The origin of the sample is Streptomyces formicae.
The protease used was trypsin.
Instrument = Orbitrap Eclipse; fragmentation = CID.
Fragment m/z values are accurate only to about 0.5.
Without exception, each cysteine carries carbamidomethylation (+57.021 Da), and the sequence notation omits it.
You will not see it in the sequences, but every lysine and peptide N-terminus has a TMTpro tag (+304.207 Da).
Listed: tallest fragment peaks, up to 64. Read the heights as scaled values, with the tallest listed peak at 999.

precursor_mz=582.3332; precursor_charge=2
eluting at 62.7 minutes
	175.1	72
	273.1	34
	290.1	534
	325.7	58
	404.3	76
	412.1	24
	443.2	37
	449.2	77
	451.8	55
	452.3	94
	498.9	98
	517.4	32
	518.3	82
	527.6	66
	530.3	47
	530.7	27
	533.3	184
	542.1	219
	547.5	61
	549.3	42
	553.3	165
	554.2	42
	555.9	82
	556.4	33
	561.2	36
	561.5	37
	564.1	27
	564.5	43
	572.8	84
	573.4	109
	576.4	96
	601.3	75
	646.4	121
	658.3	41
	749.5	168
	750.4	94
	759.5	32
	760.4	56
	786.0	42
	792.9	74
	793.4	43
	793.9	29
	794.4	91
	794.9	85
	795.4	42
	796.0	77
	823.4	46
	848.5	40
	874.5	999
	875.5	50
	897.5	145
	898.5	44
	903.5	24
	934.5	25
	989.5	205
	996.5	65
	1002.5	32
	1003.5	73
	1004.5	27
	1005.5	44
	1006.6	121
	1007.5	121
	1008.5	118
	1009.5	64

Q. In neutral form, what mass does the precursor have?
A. With 1.00728 as the proton mass, (m/z − 1.00728) × 2 = 1162.652 Da.

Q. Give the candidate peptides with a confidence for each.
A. VLELDDR
Confidence in the match: 99%

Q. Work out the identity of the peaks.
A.
874.5  b5
290.1  y2
989.5  b6
646.4  b3
573.4  precursor-H2O^2
518.3  y4
404.3  b1
175.1  y1
760.4  y6
875.5  b5 M+1
273.1  y2-NH3
759.5  b4
517.4  b2

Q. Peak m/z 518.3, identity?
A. mz=518.3; ion=y4; description=the last 4 residues (LDDR), charge 1+

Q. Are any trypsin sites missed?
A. Zero missed sites.

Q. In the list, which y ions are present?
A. y1, y2, y4 and y6.